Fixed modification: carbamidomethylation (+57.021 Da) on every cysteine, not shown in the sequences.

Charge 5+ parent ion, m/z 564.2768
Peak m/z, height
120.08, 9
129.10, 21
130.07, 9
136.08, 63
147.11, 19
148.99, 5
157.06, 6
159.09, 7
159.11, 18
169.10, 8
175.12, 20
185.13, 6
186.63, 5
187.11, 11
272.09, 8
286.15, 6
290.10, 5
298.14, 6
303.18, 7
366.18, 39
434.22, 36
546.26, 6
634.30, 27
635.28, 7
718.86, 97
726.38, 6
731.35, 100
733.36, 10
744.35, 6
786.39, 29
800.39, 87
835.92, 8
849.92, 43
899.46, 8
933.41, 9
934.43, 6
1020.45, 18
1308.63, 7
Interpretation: KKEEAIEHLGADDYVVSSDPAEMQR (prob. 90%)
Molecular formula: C119H189N33O44S
Calculated mass: 2816.3287 Da
Mass error: +6.7 ppm
Bond coverage: 11 of 24
Stretches of unproven order: E3-D13, S18-D19, A21-E22
Annotated peaks:
mz,ion
731.35,y6
718.86,b13²⁺
800.39,b14²⁺
136.08,Y immonium
849.92,b15²⁺
366.18,y6²⁺
434.22,y3
634.30,y5
129.10,b2²⁺
175.12,y1
1020.45,y9
159.11,int(VS-CO)
187.11,int(VS)
933.41,y8
899.46,b16²⁺
272.09,int(SSD-H2O)
169.10,int(PA)
303.18,y2
185.13,int(AI)
286.15,y2-NH3
298.14,int(PAE)
290.10,int(SSD)

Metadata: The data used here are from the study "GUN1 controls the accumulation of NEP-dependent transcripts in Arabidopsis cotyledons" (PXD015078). Species: Arabidopsis thaliana. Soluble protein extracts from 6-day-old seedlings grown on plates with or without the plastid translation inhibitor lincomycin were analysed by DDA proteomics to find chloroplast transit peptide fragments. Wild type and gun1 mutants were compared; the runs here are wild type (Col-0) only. Conditions of this sample: strain: Col-0; genotype: wild type; material: seedlings (cotyledons); treatment: lincomycin; time: 6 days after sowing; extract: soluble protein fraction. Digestion: trypsin. Spectra were acquired on Q Exactive.